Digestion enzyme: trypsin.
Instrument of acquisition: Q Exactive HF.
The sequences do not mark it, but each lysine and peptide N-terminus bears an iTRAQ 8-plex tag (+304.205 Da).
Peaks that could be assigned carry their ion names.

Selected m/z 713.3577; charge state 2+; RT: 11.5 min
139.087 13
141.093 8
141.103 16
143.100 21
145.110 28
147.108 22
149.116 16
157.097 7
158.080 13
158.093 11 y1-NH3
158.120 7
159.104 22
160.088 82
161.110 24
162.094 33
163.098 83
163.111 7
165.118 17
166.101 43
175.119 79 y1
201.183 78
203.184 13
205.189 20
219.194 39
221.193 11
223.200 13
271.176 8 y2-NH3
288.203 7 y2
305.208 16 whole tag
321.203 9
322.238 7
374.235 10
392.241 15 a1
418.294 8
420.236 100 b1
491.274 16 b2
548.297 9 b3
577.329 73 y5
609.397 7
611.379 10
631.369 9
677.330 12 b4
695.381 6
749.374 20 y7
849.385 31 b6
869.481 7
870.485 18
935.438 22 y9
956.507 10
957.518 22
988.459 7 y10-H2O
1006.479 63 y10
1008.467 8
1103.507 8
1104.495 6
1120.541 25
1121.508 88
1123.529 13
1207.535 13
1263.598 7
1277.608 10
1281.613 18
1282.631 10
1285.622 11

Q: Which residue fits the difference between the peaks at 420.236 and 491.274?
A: Gap of 71.038 observed, consistent with residue mass 71.037 for alanine (A).

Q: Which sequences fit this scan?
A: DAGEGDTTSLR
How sure: confident, 99%

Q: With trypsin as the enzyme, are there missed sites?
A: No missed sites.

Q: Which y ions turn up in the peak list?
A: y1, y2, y5, y7, y9 and y10.

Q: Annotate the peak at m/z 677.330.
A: m/z 677.330 is b4: the first 4 residues (DAGE), charge 1+.